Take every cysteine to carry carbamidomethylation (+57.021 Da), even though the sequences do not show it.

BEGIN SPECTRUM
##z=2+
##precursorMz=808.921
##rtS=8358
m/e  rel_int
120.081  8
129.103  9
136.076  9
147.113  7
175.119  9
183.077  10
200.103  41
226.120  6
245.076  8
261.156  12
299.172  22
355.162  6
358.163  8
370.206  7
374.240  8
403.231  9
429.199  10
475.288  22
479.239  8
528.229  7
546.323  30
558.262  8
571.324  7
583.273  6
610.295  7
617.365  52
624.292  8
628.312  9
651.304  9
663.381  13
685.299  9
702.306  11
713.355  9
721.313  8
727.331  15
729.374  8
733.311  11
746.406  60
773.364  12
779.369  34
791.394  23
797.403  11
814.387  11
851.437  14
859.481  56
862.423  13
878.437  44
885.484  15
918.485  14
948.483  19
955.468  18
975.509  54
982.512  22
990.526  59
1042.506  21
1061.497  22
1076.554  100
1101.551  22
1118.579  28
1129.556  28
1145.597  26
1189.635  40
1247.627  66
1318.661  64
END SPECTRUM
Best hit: AQVAEQMLEAATLNK
Reliability: 99%
Could also be: none found
Mods: none | Elemental formula: C68H117N19O24S | Matched intensity: 43% | Cleavages seen: 13 of 14 | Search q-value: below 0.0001 | Protein match: Uncharacterized protein (BN1205_103960, B9QJP5) | Protein positions: 237-251 | Protein's organism: Toxoplasma gondii | Measured neutral mass: 1615.827 Da
Labelled peaks: 1247.63 [y11+], 1318.66 [y12+], 746.41 [y7+], 990.53 [y9+], 859.48 [y8+], 617.37 [y6+], 200.10 [b2+], 546.32 [y5+], 1118.58 [y10+], 299.17 [b3+], 475.29 [y4+], 1101.55 [y10-NH3+], 261.16 [y2+], 183.08 [b2-NH3+], 129.10 [y1-H2O+], 729.37 [y7-NH3+], 374.24 [y3+], 147.11 [y1+], 370.21 [b4+]

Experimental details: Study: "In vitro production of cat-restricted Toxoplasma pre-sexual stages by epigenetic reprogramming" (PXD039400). Species listed for the study: Homo sapiens and Toxoplasma gondii RH. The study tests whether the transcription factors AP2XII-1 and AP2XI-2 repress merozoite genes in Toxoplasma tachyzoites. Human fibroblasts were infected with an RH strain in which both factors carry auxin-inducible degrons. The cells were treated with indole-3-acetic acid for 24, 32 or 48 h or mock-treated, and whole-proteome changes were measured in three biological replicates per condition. The sample: strain: RH AP2XII-1 mAID / AP2XI-2 mAID; material: infected human foreskin fibroblast cells; genotype: AP2XII-1 and AP2XI-2 conditional double knockdown (auxin-inducible degron); treatment: indole-3-acetic acid (AP2 depletion); time: 48 h; medium: DMEM with 10% fetal bovine serum. The protease here was trypsin. MS/MS acquired on Q Exactive HF.